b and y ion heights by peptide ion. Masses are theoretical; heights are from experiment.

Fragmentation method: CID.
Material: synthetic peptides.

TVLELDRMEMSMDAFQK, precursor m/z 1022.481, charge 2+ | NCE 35
1897.849 : 178 b16
1843.839 : 20 y15
1769.791 : 420 b15
1730.755 : 44 y14
1622.722 : 338 b14
1601.712 : 34 y13
1551.685 : 770 b13
1488.628 : 64 y12
1436.658 : 371 b12
1373.601 : 310 y11
1305.618 : 183 b11
1218.586 : 481 b10
1217.500 : 128 y10
1087.545 : 478 b9
1086.459 : 90 y9
958.503 : 999 b8
957.417 : 366 y8
922.423 : 248 y15++
885.399 : 157 b15++
865.881 : 71 y14++
827.462 : 363 b7
826.376 : 218 y7
811.865 : 89 b14++
801.360 : 114 y13++
776.346 : 91 b13++
739.344 : 103 y6
687.304 : 203 y11++
671.361 : 94 b6
609.254 : 40 y10++
608.304 : 131 y5
556.334 : 33 b5
544.276 : 73 b9++
543.733 : 25 y9++
493.277 : 310 y4
479.212 : 56 y8++
443.250 : 33 b4
422.240 : 78 y3

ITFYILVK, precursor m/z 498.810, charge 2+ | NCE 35
883.529 : 302 y7
850.507 : 52 b7
782.481 : 999 y6
751.439 : 45 b6
638.355 : 27 b5
635.413 : 231 y5
525.271 : 19 b4
472.349 : 60 y4
442.268 : 50 y7++
391.744 : 105 y6++
362.207 : 8 b3
359.265 : 39 y3
318.210 : 1 y5++
246.181 : 39 y2
236.678 : 1 y4++
215.139 : 425 b2
147.113 : 12 y1

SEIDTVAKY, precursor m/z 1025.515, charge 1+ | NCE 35
938.483 : 17 y8
844.441 : 266 b8
809.440 : 692 y7
716.346 : 999 b7
696.356 : 314 y6
645.309 : 887 b6
581.329 : 841 y5
546.241 : 451 b5
480.282 : 295 y4
445.193 : 454 b4
381.213 : 490 y3
330.166 : 190 b3
310.176 : 137 y2

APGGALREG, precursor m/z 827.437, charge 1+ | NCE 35
756.400 : 80 y8
752.405 : 351 b8
659.347 : 999 y7
623.362 : 481 b7
602.326 : 245 y6
545.304 : 57 y5
474.267 : 50 y4
467.261 : 175 b6
361.183 : 48 y3
354.177 : 87 b5
283.140 : 96 b4

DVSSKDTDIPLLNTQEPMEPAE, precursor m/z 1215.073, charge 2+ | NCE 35
1984.953 : 32 b18
1912.884 : 4 y17
1853.913 : 2 b17
1797.858 : 12 y16
1756.860 : 191 b16
1696.810 : 22 y15
1627.817 : 70 b15
1581.783 : 67 y14
1499.759 : 60 b14
1468.699 : 999 y13
1398.711 : 94 b13
1371.646 : 19 y12
1284.668 : 204 b12
1258.562 : 74 y11
1171.584 : 143 b11
1157.560 : 535 y21++
1145.478 : 176 y10
1141.547 : 274 b21++
1108.025 : 82 y20++
1106.028 : 48 b20++
1064.509 : 40 y19++
1058.500 : 26 b10
1057.502 : 65 b19++
1031.435 : 92 y9
1020.993 : 27 y18++
961.447 : 715 b9
930.387 : 45 y8
927.460 : 38 b17++
878.934 : 20 b16++
848.363 : 103 b8
814.412 : 25 b15++
802.329 : 48 y7
750.383 : 21 b14++
733.336 : 49 b7
673.286 : 179 y6
632.289 : 31 b6
586.296 : 10 b11++
576.233 : 18 y5
517.262 : 20 b5
445.193 : 16 y4
389.167 : 5 b4

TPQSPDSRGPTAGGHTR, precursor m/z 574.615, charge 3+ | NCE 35
1309.613 : 1 b14
1195.570 : 1 b12
1124.533 : 1 b11
1096.561 : 2 y11
1023.485 : 1 b10
926.433 : 6 b9
869.411 : 5 b8
853.427 : 20 y9
810.896 : 35 y16++
796.406 : 10 y8
774.363 : 21 b16++
762.369 : 584 y15++
723.840 : 11 b15++
713.310 : 1 b7
699.353 : 184 y7
698.340 : 999 y14++
655.310 : 542 b14++
654.824 : 619 y13++
626.278 : 219 b6
606.297 : 47 y12++
598.306 : 51 y6
598.289 : 51 b12++
562.770 : 269 b11++
548.784 : 828 y11++
527.268 : 74 y5
512.246 : 14 b10++
511.251 : 9 b5
505.268 : 16 y10++
470.247 : 17 y4
463.720 : 10 b9++
435.209 : 10 b8++
414.198 : 126 b4
413.226 : 7 y3
398.707 : 11 y8++
327.166 : 25 b3
299.656 : 15 y6++
276.167 : 5 y2
264.138 : 10 y5++
235.627 : 3 y4++
207.116 : 2 y3++
199.108 : 48 b2
175.119 : 4 y1

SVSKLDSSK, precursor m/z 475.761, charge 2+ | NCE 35
863.483 : 2 y8
804.410 : 89 b8
764.415 : 999 y7
717.378 : 38 b7
677.383 : 156 y6
630.346 : 411 b6
549.288 : 306 y5
515.319 : 42 b5
436.204 : 110 y4
432.245 : 107 y8++
402.235 : 38 b4
382.711 : 822 y7++
359.193 : 13 b7++
339.195 : 27 y6++
321.177 : 449 y3
315.676 : 7 b6++
275.148 : 23 y5++
274.140 : 57 b3
258.163 : 30 b5++
234.145 : 94 y2
187.108 : 210 b2
147.113 : 57 y1

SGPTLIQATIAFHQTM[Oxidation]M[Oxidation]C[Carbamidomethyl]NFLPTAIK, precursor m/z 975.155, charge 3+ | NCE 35
1870.865 : 2 y15
1723.796 : 15 y14
1586.738 : 9 y13
1566.828 : 8 b15
1465.780 : 21 b14
1458.679 : 32 y12
1390.203 : 55 y24++
1389.177 : 116 b25++
1357.631 : 22 y11
1341.676 : 68 y23++
1337.721 : 85 b13
1297.116 : 40 b23++
1291.152 : 235 y22++
1246.592 : 39 b22++
1234.610 : 999 y21++
1210.596 : 52 y10
1200.662 : 40 b12
1198.066 : 198 b21++
1178.068 : 643 y20++
1141.524 : 171 b20++
1114.039 : 279 y19++
1078.521 : 187 y18++
1063.560 : 54 y9
1053.594 : 77 b11
1027.997 : 88 y17++
982.557 : 13 b10
935.936 : 169 y15++
930.953 : 154 b17++
903.530 : 78 y8
869.473 : 132 b9
862.402 : 103 y14++
857.435 : 51 b16++
793.872 : 55 y13++
789.487 : 56 y7
783.917 : 42 b15++
768.425 : 64 b8
733.394 : 40 b14++
729.843 : 47 y12++
697.388 : 96 b7
679.319 : 29 y11++
669.364 : 30 b13++
642.419 : 77 y6
605.802 : 3 y10++
569.329 : 80 b6
532.284 : 18 y9++
529.334 : 169 y5
456.245 : 70 b5
452.269 : 6 y8++
432.282 : 9 y4
395.247 : 17 y7++
343.161 : 10 b4
331.234 : 11 y3